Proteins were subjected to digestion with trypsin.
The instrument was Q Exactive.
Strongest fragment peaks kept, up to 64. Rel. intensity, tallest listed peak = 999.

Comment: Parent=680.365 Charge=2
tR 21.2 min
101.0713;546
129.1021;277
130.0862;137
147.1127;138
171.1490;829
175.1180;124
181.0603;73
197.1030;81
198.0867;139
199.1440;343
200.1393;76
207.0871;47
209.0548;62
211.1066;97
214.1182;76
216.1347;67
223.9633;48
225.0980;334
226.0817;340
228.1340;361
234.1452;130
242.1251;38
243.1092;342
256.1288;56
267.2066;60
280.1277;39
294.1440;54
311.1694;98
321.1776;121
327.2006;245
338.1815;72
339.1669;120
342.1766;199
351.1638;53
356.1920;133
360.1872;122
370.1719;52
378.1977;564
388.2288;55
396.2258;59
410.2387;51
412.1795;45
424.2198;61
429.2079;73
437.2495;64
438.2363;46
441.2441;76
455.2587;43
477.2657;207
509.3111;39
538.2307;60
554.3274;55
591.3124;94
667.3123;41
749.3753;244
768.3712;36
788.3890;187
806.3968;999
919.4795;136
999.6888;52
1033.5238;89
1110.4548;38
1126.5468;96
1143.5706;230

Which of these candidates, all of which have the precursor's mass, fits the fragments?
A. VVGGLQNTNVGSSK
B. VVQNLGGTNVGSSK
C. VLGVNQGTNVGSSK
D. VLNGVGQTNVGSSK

Candidate B. Tally of matched b and y ions: 9 for A, 14 for B, 7 for C and 8 for D.

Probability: 0.99
Matched peaks: 101.0713: imm(Q) | 129.1021: y1-18 | 130.0862: y1-17 | 147.1127: y1 | 171.1490: a2 | 199.1440: b2 | 200.1393: internal VQ-28 | 214.1182: internal NV | 216.1347: y2-18 | 228.1340: internal VQ | 234.1452: y2 | 243.1092: internal QN | 321.1776: y3 | 327.2006: b3 | 342.1766: internal VQN | 356.1920: internal QNL | 360.1872: y4-18 | 378.1977: y4 | 424.2198: b4-17 | 441.2441: b4 | 455.2587: internal VQNL | 477.2657: y5 | 554.3274: b5 | 591.3124: y6 | 749.3753: y8 | 788.3890: y9-18 | 806.3968: y9 | 919.4795: y10 | 1033.5238: y11 | 1143.5706: y12-18